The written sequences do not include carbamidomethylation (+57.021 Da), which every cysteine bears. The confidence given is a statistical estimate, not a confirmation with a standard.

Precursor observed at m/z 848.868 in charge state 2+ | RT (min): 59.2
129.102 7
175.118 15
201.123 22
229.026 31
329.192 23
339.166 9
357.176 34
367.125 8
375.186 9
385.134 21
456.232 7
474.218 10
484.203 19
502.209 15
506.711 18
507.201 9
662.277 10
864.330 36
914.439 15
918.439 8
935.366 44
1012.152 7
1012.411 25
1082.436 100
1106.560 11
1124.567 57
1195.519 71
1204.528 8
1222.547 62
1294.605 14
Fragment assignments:
* 175.118 = y1
* 662.277 = y5
* 864.330 = y7
* 935.366 = y8
* 1082.436 = y9
* 1195.519 = y10
* 502.209 = b5
* 385.134 = b4-H2O
* 484.203 = b5-H2O
* 474.218 = a5
* 201.123 = int(TV)
Best hit: EGDTVIFASDDEQDR
P(correct): 99%
Molecular formula: C69H105N19O31
Calculated monoisotopic mass: 1695.7224 Da
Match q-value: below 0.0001
Observed mass: 1695.721 Da
Order not shown by the fragments: E1-V5, S9-D10, D11-D14

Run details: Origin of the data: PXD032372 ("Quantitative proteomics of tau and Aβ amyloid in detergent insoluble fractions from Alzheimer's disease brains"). Organism: Homo sapiens. Conditions of this sample: material: frontal cortex; clinical group: Alzheimer's disease. Digestion of the proteins employed trypsin. Run on Orbitrap Eclipse, fragmented with HCD.